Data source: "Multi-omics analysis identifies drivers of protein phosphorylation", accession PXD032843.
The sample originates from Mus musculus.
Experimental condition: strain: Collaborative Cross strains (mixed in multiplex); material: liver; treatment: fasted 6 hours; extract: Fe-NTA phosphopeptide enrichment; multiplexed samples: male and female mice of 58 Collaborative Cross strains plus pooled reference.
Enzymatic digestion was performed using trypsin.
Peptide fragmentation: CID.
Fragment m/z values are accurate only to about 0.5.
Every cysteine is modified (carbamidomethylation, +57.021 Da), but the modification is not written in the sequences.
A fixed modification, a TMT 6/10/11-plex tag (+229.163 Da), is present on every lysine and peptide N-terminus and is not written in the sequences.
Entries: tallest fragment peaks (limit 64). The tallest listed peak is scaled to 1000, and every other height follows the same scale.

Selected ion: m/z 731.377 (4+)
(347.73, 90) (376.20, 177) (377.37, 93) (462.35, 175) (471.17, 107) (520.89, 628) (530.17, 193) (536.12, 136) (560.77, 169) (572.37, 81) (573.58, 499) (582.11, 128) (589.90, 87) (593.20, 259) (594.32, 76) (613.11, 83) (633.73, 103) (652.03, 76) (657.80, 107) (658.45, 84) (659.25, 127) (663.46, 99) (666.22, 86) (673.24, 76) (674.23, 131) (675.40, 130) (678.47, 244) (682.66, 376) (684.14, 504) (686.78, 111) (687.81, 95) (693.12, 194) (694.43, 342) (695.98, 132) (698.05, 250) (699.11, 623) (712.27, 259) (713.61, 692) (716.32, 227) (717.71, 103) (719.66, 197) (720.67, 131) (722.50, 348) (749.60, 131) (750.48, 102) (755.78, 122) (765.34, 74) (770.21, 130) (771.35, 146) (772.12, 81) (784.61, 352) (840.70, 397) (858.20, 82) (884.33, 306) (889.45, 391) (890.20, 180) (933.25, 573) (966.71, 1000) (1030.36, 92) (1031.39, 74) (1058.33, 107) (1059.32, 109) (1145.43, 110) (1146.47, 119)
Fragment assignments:
  376.20 y1
  536.12 y2
  593.20 y3
  694.43 y4
  347.73 y4(2+)
  712.27 y11(2+)
  755.78 y12(2+)
  784.61 y13(2+)
  889.45 y15(2+)
  933.25 y16(2+)
  658.45 b4
  771.35 b5
  698.05 b12-H2O(2+)
  840.70 y14(2+) or y15-H3PO4(2+)
  1145.43 b9 or b22-H3PO4(2+)
  594.32 y3 iso1
Ranking: {"SLEVLSTVSPLGSGPPS[Phospho]PDVTGCK": "high"}
Mods: phosphorylation on S17
Elemental formula: C118[13C]8H211N28[15N]2O44PS
Explained intensity: 28%
Bonds covered: 11 of 23
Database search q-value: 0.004
Taxon: Mus musculus
Residues whose order the peaks leave open: S1-V4, S6-V8, P10-L11, G14-V20